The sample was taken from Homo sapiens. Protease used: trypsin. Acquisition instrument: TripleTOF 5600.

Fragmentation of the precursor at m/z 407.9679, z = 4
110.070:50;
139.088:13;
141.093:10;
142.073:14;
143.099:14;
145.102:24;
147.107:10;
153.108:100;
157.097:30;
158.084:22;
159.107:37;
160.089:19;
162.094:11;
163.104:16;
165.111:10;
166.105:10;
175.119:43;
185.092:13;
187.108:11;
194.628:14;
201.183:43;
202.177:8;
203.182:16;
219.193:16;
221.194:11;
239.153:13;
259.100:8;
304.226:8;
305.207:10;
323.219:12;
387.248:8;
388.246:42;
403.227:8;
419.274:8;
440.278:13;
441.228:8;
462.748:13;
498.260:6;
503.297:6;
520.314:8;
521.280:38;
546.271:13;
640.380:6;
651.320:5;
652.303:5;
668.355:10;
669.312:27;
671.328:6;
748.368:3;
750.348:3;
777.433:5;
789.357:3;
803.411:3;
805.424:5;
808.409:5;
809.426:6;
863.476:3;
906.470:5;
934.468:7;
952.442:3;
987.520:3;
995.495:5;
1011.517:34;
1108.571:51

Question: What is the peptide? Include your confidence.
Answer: (+304.21)-TDPSVRPMHER (prob. 0.99)

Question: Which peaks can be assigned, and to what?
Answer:
immonium H 110.070
y1 175.119
y3 441.228
y7^2 462.748
b2 521.280
y9-NH3^2 546.271
int(PSVRPM) 668.355
y5 669.312
y7-H2O 906.470
y8 1011.517
y9 1108.571